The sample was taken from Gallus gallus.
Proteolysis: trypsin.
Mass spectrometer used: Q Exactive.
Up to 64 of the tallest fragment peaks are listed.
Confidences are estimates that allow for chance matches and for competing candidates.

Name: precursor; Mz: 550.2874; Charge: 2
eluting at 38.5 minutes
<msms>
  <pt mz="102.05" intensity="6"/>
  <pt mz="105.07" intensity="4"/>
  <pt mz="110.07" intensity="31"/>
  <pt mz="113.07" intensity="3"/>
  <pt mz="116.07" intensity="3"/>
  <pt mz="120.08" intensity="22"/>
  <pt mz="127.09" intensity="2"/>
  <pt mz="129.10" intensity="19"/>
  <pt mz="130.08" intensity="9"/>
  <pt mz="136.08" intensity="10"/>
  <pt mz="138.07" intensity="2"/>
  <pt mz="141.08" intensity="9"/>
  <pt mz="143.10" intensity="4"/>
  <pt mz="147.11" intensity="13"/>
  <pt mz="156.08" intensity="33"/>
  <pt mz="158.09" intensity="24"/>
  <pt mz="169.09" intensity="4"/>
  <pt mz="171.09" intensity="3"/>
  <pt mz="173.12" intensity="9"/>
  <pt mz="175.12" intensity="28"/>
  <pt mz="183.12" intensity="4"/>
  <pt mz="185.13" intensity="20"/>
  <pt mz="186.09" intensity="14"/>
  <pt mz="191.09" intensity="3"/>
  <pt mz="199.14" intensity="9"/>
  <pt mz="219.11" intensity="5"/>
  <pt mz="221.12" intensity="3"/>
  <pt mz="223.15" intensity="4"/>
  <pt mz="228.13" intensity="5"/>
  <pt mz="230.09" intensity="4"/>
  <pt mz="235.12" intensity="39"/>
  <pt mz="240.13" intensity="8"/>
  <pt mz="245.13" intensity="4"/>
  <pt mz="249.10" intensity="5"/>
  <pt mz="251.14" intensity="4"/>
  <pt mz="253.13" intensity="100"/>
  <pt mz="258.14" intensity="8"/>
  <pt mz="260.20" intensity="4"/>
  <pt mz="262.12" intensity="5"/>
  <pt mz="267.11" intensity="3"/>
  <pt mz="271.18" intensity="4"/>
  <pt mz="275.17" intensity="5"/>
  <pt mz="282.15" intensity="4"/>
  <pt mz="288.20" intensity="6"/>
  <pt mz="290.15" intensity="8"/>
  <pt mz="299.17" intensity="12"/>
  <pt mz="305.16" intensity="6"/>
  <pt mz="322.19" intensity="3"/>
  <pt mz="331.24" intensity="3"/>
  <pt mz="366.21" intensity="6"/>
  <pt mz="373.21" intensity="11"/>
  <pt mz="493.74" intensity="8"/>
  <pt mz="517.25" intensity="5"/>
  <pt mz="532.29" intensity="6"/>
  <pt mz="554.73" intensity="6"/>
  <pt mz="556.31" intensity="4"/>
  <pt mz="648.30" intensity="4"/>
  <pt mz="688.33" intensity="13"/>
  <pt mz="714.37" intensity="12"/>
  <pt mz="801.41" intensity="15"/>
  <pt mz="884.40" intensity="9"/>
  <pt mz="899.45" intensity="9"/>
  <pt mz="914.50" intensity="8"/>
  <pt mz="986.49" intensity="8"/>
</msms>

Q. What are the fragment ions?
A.
m/z 102.05: imm(E)
m/z 147.11: y1+
m/z 158.09: a2+
m/z 186.09: b2+
m/z 271.18: a3+
m/z 299.17: b3+
m/z 373.21: y3+
m/z 688.33: y6+
m/z 801.41: y7+
m/z 914.50: y8+

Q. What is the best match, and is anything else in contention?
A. {"NALLSNNPEK": "90%"}

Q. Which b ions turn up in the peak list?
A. b2 and b3.

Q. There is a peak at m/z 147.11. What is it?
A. The ion y1+ gives the peak at m/z 147.11; it corresponds to the last residue (K), charge 1+.

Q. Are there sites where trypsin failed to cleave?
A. Missed cleavages: none.